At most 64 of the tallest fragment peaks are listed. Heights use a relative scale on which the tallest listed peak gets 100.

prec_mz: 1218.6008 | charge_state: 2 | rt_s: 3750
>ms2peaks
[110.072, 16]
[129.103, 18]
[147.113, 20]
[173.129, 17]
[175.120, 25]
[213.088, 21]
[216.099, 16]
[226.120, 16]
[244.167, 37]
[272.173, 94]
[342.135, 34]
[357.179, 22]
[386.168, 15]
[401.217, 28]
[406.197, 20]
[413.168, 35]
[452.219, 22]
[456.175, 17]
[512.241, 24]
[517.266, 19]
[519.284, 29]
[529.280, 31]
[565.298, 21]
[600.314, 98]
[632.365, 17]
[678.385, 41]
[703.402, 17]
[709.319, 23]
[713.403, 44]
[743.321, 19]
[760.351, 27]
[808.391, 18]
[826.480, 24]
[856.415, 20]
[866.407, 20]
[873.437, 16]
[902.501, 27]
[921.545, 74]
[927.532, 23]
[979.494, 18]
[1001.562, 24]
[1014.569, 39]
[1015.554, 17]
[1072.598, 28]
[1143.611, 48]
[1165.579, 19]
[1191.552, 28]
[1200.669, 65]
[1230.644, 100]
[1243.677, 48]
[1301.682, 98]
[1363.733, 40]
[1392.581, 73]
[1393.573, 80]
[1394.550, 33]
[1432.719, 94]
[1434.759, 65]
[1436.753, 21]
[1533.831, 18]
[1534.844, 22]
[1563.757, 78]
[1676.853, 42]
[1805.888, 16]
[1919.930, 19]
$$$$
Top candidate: STSQLNELMMASESTLLAQEPR, 99%
Elemental formula: C100H170N28O38S2 | Backbone bonds with an ion: 17 of 21 | Organism: Homo sapiens | Residues the ladder does not order: S1-L5
Marked peaks:
* 175.120 = y1
* 216.099 = SQ internal
* 272.173 = y2
* 357.179 = LNE internal
* 386.168 = b4-H2O
* 401.217 = y3
* 517.266 = b5
* 529.280 = y4
* 600.314 = y5
* 713.403 = y6
* 743.321 = b7-NH3
* 760.351 = b7
* 826.480 = y7
* 856.415 = b8-NH3
* 873.437 = b8
* 927.532 = y8
* 1014.569 = y9
* 1143.611 = y10
* 1230.644 = y11
* 1301.682 = y12
* 1432.719 = y13
* 1563.757 = y14
* 1676.853 = y15
* 1805.888 = y16
* 1919.930 = y17

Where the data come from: Sample organism: Homo sapiens. The technique used to fragment the peptides was HCD.